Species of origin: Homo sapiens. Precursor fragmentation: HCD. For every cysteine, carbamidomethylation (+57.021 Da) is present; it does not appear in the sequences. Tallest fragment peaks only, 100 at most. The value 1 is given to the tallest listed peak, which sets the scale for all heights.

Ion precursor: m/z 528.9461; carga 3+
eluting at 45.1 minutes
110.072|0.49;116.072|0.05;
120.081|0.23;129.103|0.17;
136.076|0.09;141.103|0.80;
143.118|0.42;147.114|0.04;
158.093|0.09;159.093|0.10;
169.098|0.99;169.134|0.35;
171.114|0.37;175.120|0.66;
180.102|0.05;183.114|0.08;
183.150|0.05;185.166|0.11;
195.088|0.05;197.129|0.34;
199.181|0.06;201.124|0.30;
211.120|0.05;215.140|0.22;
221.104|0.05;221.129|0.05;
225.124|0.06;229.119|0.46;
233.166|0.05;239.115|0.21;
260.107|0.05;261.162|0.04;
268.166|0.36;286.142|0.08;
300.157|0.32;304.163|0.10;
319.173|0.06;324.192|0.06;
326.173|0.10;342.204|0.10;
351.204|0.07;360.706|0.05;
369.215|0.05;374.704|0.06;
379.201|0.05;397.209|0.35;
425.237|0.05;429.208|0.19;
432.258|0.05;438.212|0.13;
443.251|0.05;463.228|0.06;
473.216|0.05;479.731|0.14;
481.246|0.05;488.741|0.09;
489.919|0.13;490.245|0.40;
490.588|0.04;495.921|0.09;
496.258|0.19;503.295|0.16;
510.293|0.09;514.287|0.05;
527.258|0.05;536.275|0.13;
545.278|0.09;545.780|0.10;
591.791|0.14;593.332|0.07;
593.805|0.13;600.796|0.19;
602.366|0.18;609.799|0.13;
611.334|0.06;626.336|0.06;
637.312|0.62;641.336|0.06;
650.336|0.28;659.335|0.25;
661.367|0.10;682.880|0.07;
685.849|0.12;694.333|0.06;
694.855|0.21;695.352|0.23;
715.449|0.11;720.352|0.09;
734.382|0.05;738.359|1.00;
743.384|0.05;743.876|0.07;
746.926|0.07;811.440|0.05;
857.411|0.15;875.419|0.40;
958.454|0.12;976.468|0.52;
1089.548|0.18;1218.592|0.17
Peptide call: VPAVEITHTFWER
Estimated probability: 99%
PTMs: none
Chemical formula: C74H109N19O20
Protein: Amine oxidase [flavin-containing] A (MAOA, P21397)
Ion assignments:
110.07	H immonium
120.08	F immonium
141.10	PA-CO internal
143.12	AV-CO internal
158.09	y1-NH3
159.09	W immonium
169.10	PA internal
169.13	a2
171.11	AV internal
175.12	y1
197.13	b2
201.12	VE-CO internal
211.12	TH-CO internal
215.14	IT internal
221.10	TH-H2O internal
229.12	VE internal
239.12	TH internal
268.17	b3
300.16	AVE internal
304.16	y2
324.19	VEI-H2O internal
342.20	VEI internal
397.21	PAVE internal
429.21	y6-H2O++
438.21	y6++
443.25	VEIT internal
473.22	y3-NH3
479.73	y7-H2O++
481.25	EITH internal
488.74	y7++
490.25	y3
495.92	y12+++
510.29	PAVEI internal
536.28	y8-H2O++
545.28	y8++
545.78	y8++ isotope
600.80	y9-H2O++
609.80	y9++
637.31	y4
641.34	b11++
650.34	y10-H2O++
659.34	y10++
685.85	y11-H2O++
694.86	y11++
695.35	y11++ isotope
720.35	y5-H2O
734.38	y12-H2O++
738.36	y5
743.38	y12++
857.41	y6-H2O
875.42	y6
958.45	y7-H2O
976.47	y7
1089.55	y8
1218.59	y9